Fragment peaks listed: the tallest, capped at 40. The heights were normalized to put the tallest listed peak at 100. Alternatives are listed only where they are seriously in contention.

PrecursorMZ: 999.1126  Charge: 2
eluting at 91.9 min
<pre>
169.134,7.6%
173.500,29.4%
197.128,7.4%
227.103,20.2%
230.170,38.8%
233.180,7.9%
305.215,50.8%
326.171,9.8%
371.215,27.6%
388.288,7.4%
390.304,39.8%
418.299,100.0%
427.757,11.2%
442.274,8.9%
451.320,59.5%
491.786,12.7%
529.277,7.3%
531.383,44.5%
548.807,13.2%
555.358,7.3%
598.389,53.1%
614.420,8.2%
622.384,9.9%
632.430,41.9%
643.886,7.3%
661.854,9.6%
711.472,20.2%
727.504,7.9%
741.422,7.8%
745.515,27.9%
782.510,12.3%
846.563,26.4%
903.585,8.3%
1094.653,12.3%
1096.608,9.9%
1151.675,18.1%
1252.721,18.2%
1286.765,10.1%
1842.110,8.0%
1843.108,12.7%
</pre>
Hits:
1. [+304.2071]-IITLTGPTNAIFK[+304.2071] 90%
Modifications: a TMTpro tag on the N-terminus and a TMTpro tag on K13
Mass error: -5.6 ppm
Intensity explained: 66%
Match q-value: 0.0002
Source protein: Poly(rC) binding protein 1 (Pcbp1, A0A8I6AH91)
Protein positions: 58-70
Matched peaks: b1 (418.30), y1 (451.32), y2 (598.39), tag ion (305.22), b2 (531.38), b3 (632.43), a1 (390.30), b4 (745.52), b5 (846.56), y3 (711.47), y9 (1252.72), y8 (1151.68), y4 (782.51), y7 (1094.65), b10 (1286.77), b6 (903.59), b3-H2O (614.42), b4-H2O (727.50)

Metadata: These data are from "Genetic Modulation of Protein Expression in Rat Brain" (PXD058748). The biological material was derived from Rattus norvegicus. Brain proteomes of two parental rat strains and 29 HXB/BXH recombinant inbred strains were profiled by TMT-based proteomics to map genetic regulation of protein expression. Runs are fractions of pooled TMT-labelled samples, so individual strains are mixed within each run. Experimental condition: material: whole brain. The protease used was trypsin. Fragmentation was carried out by HCD, with Orbitrap Fusion as the instrument.